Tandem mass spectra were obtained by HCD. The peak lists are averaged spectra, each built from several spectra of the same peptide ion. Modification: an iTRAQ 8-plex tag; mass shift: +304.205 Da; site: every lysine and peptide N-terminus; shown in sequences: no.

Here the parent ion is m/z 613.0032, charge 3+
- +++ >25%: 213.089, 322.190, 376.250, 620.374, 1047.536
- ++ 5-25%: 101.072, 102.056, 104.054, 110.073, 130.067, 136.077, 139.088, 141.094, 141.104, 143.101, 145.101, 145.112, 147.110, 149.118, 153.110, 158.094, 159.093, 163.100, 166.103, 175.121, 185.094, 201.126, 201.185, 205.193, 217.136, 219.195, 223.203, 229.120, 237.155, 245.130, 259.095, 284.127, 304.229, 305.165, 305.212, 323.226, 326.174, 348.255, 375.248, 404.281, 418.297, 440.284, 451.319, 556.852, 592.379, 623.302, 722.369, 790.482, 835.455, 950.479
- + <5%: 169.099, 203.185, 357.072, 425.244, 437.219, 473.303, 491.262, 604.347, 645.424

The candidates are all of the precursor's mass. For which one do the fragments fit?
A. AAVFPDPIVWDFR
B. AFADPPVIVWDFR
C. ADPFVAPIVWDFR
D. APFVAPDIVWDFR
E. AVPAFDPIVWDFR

APFVAPDIVWDFR, labeled D. Matched fragment ions of the b and y series: 9 for A, 7 for B, 8 for C, 12 for D and 9 for E.

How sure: almost certain, 99%
Annotation: 175.121 (y1 +R) | 322.190 (y2 +F) | 437.219 (y3 +D) | 623.302 (y4 +W) | 722.369 (y5 +V) | 835.455 (y6 +I) | 950.479 (y7 +D) | 1047.536 (y8 +P) | 376.250 (b1 +A) | 473.303 (b2 +P) | 620.374 (b3 +F) | 790.482 (b5 +VA) | 158.094 (y1-NH3) | 305.165 (y2-NH3) | 348.255 (a1) | 592.379 (a3) | 141.104 (internal AP-CO) | 169.099 (internal AP) | 185.094 (internal PD-CO) | 201.126 (internal DI-CO) | 213.089 (internal PD) | 217.136 (internal PF-CO) | 229.120 (internal DI) | 245.130 (internal PF) | 284.127 (internal APD) | 326.174 (internal PDI) | 425.244 (internal PDIV) | 159.093 (Imm-W) | 305.212 (intact tag)